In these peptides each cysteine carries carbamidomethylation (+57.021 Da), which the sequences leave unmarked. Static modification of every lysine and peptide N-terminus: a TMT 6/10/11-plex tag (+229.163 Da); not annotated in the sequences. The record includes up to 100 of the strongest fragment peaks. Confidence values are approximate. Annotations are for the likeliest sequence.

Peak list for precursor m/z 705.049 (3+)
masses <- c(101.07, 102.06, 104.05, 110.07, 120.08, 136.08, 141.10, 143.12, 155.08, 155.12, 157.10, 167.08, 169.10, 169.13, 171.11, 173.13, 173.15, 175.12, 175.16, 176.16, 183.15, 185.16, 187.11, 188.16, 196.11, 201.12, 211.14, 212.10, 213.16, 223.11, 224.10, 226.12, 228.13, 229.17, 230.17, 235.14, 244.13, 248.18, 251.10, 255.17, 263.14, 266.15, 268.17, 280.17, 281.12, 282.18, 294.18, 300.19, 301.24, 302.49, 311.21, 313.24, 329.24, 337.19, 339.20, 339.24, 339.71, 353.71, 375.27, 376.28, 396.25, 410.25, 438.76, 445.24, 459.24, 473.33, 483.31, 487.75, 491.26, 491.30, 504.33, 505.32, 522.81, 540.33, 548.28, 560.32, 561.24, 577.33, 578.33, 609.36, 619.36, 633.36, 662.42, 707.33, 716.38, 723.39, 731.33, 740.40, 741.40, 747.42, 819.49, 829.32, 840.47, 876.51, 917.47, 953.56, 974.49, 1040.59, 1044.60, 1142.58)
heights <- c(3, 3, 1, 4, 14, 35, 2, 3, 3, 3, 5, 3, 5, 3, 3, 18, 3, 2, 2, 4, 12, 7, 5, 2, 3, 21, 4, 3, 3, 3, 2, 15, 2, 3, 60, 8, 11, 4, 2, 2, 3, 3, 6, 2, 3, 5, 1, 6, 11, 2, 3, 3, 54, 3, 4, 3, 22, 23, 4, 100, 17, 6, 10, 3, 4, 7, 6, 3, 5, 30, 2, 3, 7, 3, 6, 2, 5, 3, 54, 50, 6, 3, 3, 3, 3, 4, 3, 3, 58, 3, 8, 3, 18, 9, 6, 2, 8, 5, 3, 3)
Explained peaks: 136.08 is immonium Y, 143.12 is internal LG-CO, 155.08 is internal PG, 157.10 is internal GV, 169.10 is internal VS-H2O, 171.11 is internal LG, 173.13 is internal SL-CO, 183.15 is internal PL-CO, 185.16 is internal LV-CO, 187.11 is internal VS, 201.12 is internal SL, 211.14 is internal PL, 212.10 is internal PGG, 213.16 is internal LV, 223.11 is internal YS-CO, 226.12 is internal GVS-H2O, 230.17 is cleaved tag, 235.14 is internal VY-CO, 244.13 is internal GVS, 251.10 is internal YS, 263.14 is internal VY, 268.17 is internal PLG, 282.18 is internal VSL-H2O, 300.19 is internal VSL, 301.24 is a1, 329.24 is b1, 376.28 is y1, 483.31 is b3, 491.30 is y2, 540.33 is b4, 560.32 is y3-H2O, 578.33 is y3, 609.36 is b5-H3PO4, 707.33 is b5, 723.39 is y4-H2O, 741.40 is y4, 819.49 is b7-H3PO4, 840.47 is y5, 876.51 is b8-H3PO4, 917.47 is b7, 953.56 is y6, 974.49 is b8, 1040.59 is y7, 1142.58 is b10-H2O
Top hit: VPGGS(ph)PLGVSLVYSDK
Match probability: 99%
Mods: phosphorylation on S5; Molecular formula: C87[13C]8H156N19[15N]2O30P; Monoisotopic mass: 2112.1274 Da; Explained intensity: 73%; Bond coverage: 13 of 15; Source protein: Protein capicua homolog (CIC, Q96RK0); Position in protein: 1626-1641; Observed mass: 2112.125 Da; Order not shown by the fragments: P2-G3, P6-L7

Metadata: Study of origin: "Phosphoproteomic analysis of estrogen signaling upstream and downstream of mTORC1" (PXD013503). The sample was obtained from Homo sapiens. Sample details: strain: MCF-7; material: cells; mixed conditions: estrogen; estrogen plus rapamycin. The experiment used Q Exactive as its mass spectrometer.